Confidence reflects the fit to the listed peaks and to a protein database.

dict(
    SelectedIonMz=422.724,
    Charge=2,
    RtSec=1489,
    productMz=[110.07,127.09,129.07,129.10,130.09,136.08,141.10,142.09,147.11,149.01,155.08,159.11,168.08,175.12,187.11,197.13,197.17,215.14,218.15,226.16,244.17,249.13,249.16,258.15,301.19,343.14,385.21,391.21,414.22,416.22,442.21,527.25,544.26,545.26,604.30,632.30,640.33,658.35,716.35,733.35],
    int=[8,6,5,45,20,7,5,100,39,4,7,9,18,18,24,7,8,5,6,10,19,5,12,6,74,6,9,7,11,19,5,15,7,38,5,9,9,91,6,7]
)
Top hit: K(+58.01)LEDGPK
Assignment confidence: 0.75
Observed mass: 843.433 Da
Labelled peaks:
147.11 → y1
244.17 → y2
301.19 → y3
416.22 → y4
545.26 → y5
658.35 → y6
544.26 → b4
129.10 → y1-H2O
130.09 → y1-NH3
226.16 → y2-H2O
527.25 → y5-H2O
640.33 → y6-H2O
159.11 → a1
414.22 → precursor-NH3^2
127.09 → int GP-CO
155.08 → int GP

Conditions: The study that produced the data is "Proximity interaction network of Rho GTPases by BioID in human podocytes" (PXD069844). Material from Homo sapiens was analysed. Conditions of this sample: material: immortalized podocytes, streptavidin pulldown; treatment: BioID bait Rac1; genotype: wild type. Proteolysis was carried out with trypsin. These spectra were measured on Orbitrap Fusion.